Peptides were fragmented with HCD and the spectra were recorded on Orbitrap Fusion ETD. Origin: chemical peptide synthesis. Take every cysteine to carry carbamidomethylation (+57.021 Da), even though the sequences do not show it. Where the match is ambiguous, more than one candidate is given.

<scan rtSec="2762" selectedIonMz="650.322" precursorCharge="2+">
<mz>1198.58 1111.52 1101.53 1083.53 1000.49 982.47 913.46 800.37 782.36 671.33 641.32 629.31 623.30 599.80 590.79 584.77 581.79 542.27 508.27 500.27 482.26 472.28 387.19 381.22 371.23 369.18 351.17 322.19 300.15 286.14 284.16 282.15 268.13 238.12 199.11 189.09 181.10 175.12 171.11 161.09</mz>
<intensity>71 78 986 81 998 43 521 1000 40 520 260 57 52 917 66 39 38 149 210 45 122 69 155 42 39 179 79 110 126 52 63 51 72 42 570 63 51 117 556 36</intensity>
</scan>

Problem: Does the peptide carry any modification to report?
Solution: No, nothing to report.

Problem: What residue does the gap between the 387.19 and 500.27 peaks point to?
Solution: They sit 113.08 apart, and that matches leucine or isoleucine (L/I) (residue mass 113.08).

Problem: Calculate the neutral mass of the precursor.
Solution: Taking the proton mass 1.00728 off the m/z and then multiplying by 2 gives 1298.629 Da.

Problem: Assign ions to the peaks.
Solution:
y1: 175.12
y2: 322.19
y3: 508.27
y4: 671.33
y5: 800.37
y6: 913.46
y7: 1000.49
y8: 1101.53
y9: 1198.58
y9^2+: 599.80
b2: 199.11
b3: 300.15
b4: 387.19
b5: 500.27
b6: 629.31
y5-H2O: 782.36
y7-H2O: 982.47
y8-H2O: 1083.53
y8-H2O^2+: 542.27
y9-H2O^2+: 590.79
b2-H2O: 181.10
b3-H2O: 282.15
b4-H2O: 369.18
b5-H2O: 482.26
a2: 171.11
a5: 472.28
p-H2O^2+: 641.32
int TS-CO: 161.09
int TS: 189.09
int PTS-H2O: 268.13
int PTS: 286.14

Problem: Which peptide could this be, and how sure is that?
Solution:
* TPTSIEYWFR, 0.99